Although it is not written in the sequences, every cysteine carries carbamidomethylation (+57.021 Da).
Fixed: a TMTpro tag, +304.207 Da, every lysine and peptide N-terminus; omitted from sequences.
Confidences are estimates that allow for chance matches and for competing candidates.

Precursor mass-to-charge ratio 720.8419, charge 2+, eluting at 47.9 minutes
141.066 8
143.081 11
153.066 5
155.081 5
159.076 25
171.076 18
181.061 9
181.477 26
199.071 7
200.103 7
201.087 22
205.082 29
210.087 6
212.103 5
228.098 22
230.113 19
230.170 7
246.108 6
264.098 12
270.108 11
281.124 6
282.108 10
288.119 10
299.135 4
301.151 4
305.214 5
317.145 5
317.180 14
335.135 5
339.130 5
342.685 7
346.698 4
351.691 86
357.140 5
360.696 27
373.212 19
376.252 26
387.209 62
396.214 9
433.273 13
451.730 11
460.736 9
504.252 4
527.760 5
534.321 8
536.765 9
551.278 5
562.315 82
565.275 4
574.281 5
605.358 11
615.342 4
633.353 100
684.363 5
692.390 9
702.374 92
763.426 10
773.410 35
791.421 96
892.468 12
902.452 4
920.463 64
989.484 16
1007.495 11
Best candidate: AGEASAESTGAAD (high)
Modifications: only the fixed ones
Chemical formula: C51[13C]7H94N14[15N]2O26
Calculated monoisotopic mass: 1439.6701 Da
Precursor error: -0.6 ppm
Matched intensity: 65%
Bonds covered: 8 of 12
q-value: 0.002
Termini: one end was not made by the enzyme
Order not fixed by the main ion series: S5-A6, T9-A11, A12-D13
Marked peaks:
- y2+ +AD, 205.08
- b1+ +A, 376.25
- b2+ +G, 433.27
- b3+ +E, 562.32
- b4+ +A, 633.35
- b6+ +SA, 791.42
- b7+ +E, 920.46
- b8+ +S, 1007.50
- b4-H2O+, 615.34
- b5-H2O+, 702.37
- b6-H2O+, 773.41
- b7-H2O+, 902.45
- b8-H2O+, 989.48
- a3+, 534.32
- a4+, 605.36
- a6+, 763.43
- a7+, 892.47
- internal AS-H2O, 141.07
- internal AA, 143.08
- internal AS, 159.08
- internal GAA, 200.10
- internal EA, 201.09
- internal ASA-H2O, 212.10
- internal STG-H2O, 228.10
- internal ASA, 230.11
- internal STG, 246.11
- internal EAS-H2O, 270.11
- internal EAS, 288.12
- internal TGAA, 301.15
- internal STGA, 317.15
- cleaved tag, 305.21

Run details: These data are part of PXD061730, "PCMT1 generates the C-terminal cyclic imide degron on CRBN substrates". Species in the dataset: Homo sapiens and Mus musculus. Sample conditions: run type: fraction series; material: hippocampus; tmt channels: wild type and Crbn knockout mice (4 each); fraction: 10. For digestion, trypsin was used. Data were collected with HCD fragmentation on Orbitrap Eclipse.